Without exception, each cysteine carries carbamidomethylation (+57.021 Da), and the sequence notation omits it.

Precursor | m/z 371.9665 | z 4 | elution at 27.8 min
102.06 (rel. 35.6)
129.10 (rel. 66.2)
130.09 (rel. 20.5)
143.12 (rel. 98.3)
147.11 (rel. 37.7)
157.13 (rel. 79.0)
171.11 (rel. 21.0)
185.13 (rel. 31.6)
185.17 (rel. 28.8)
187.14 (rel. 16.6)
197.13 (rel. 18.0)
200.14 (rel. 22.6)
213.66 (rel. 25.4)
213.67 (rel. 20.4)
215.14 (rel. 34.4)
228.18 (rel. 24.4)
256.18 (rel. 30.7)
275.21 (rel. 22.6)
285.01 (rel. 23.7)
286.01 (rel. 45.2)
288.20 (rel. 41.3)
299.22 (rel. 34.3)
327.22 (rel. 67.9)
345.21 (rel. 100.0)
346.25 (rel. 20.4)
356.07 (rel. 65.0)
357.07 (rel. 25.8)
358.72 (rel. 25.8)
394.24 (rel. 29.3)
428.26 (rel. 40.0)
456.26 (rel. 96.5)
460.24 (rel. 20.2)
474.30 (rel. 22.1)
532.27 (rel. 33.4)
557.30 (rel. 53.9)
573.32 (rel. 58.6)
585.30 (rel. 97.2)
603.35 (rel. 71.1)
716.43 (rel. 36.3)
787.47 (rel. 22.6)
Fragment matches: imm E 102.06, y1-H2O 129.10, y1-NH3 130.09, y1 147.11, a2 228.18, b2 256.18, y2 275.21, a3 299.22, b3 327.22, y3 346.25, y6^2 358.72, y7^2 394.24, a4 428.26, b4 456.26, y4 474.30, a5 557.30, b5 585.30, y5 603.35, y6 716.43, y7 787.47
Interpretation: RVAEELALEQAKK [confident]
PTMs: none; Chemical formula: C64H113N19O21; Monoisotopic mass: 1483.8358 Da; Precursor error: +0.7 ppm; Matched intensity: 51%; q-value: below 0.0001; Protein match: MICOS complex subunit MIC19 (CHCHD3, Q9NX63); Neutral mass: 1483.837 Da

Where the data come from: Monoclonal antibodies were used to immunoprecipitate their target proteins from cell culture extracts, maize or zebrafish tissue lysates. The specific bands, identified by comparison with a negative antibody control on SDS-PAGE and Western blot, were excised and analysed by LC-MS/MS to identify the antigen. Experimental condition: material: SDS-PAGE gel band of immunoprecipitate; treatment: immunoprecipitation with monoclonal antibody; extract: antibody pull-down, in-gel digest. Proteolysis was carried out with trypsin. Fragment ions were generated by HCD.